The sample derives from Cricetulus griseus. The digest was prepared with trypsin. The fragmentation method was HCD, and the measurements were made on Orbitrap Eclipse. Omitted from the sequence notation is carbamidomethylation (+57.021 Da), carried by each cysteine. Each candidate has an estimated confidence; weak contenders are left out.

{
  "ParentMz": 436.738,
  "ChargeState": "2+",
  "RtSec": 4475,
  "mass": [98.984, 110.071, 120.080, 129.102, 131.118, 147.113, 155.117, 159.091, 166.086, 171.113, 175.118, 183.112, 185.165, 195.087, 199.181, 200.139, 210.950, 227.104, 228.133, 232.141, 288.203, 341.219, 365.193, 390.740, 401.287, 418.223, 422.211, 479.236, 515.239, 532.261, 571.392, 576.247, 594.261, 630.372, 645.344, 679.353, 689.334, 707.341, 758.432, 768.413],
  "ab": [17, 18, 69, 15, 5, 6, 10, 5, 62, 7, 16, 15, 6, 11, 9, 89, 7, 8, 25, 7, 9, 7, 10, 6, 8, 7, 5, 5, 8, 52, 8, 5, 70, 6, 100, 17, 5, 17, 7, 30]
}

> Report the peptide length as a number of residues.
7 residues.

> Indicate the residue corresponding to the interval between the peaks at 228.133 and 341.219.
The spacing comes out at 113.086. That corresponds to leucine or isoleucine (L/I), residue mass 113.084.

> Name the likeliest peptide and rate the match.
NLLNWGR - 0.99

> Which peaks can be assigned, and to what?
159.091 [imm(W)]; 175.118 [y1]; 200.139 [a2]; 228.133 [b2]; 232.141 [y2]; 341.219 [b3]; 418.223 [y3]; 515.239 [y4-NH3]; 532.261 [y4]; 645.344 [y5]; 758.432 [y6]

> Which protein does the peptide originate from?
Glutamate--cysteine ligase regulatory subunit (Gclm, A0A8C2LMV7), residues 24 to 30.

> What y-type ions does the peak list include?
y1, y2, y3, y4, y5 and y6.